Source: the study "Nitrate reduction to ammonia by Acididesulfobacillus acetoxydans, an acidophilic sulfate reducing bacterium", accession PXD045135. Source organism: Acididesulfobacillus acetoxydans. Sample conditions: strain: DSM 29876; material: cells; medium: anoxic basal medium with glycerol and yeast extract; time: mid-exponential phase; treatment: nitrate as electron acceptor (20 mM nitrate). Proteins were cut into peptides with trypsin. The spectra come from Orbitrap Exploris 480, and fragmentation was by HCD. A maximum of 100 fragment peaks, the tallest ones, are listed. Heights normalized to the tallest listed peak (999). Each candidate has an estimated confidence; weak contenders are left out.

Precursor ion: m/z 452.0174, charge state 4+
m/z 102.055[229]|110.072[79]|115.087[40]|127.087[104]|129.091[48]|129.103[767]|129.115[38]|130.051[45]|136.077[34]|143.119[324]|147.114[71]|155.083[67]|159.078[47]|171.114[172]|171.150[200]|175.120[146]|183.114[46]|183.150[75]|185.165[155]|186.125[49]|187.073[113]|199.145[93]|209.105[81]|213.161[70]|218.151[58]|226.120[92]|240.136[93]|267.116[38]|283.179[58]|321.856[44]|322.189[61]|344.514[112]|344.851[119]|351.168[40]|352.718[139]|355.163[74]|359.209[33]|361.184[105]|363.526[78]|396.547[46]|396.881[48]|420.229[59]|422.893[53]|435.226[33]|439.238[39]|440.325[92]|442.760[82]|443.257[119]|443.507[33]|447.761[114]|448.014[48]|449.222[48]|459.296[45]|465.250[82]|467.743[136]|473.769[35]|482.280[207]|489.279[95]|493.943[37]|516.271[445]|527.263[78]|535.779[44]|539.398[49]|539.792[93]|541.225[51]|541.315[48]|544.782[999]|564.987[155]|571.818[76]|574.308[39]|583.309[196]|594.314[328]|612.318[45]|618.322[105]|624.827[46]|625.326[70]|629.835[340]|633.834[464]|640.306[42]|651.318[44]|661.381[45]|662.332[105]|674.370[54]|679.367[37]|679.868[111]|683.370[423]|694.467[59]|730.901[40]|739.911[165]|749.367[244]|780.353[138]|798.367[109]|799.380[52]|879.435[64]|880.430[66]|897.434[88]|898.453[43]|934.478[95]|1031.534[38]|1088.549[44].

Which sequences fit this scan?
KVVIVTSDHTRPLPSR
Match probability: 99%

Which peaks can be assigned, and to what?
175.120 y(1); 359.209 y(3); 482.280 y(8)++; 321.856 y(8)+++; 539.792 y(9)++; 583.309 y(10)++; 633.834 y(11)++; 422.893 y(11)+++; 683.370 y(12)++; 739.911 y(13)++; 440.325 b(4); 539.398 b(5); 473.769 y(8)-NH3++; 574.308 y(10)-H2O++; 624.827 y(11)-H2O++; 625.326 y(11)-NH3++; 730.901 y(13)-H2O++; 447.761 parent-NH3++++; 110.072 Imm-H; 129.115 Imm-R; 448.014 parent-NH3++++ iso1
Probably co-isolated: EKPQEGEVVAVGPGKMEKGER [z=5] - 361.184 y(3); 489.279 y(4); 618.322 y(5); 749.367 y(6); 798.367 b(7); 897.434 b(8); 934.478 y(8); 1031.534 y(9)